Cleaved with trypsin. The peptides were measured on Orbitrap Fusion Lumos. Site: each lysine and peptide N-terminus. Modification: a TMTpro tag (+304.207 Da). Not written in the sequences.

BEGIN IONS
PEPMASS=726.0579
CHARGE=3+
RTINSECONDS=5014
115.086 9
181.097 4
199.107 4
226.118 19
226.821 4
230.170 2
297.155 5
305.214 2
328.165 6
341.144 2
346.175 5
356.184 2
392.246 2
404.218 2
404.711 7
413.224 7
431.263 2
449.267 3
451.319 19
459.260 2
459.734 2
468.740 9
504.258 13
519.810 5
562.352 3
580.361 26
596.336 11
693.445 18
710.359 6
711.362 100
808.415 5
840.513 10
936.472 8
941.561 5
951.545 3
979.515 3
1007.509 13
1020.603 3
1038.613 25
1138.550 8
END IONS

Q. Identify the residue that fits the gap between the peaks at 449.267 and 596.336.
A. The spacing comes out at 147.069. That corresponds to phenylalanine (F), residue mass 147.068.

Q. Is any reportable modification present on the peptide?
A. No, none to report.

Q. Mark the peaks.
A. 451.319 y1 +K, 580.361 y2 +E, 693.445 y3 +L, 840.513 y4 +F, 941.561 y5 +T, 1038.613 y6 +P, 519.810 y6^2, 392.246 b1 +S, 449.267 b2 +G, 596.336 b3 +F, 711.362 b4 +D, 808.415 b5 +P, 936.472 b6 +Q, 1007.509 b7 +A, 1138.550 b8 +M, 562.352 y2-18, 1020.603 y6-18, 979.515 a7, 181.097 internal PT-18, 199.107 internal PT, 226.118 internal PQ, 297.155 internal PQA, 328.165 internal PTF-18, 341.144 internal DPQ, 346.175 internal PTF, 459.260 internal PTFL, 305.214 whole tag

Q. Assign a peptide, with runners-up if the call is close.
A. SGFDPQAMPTFLEK
Confidence in the match: 0.99

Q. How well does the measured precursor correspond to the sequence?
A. The computed m/z is 726.0583; the error is therefore -0.6 ppm.

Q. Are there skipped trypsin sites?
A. No.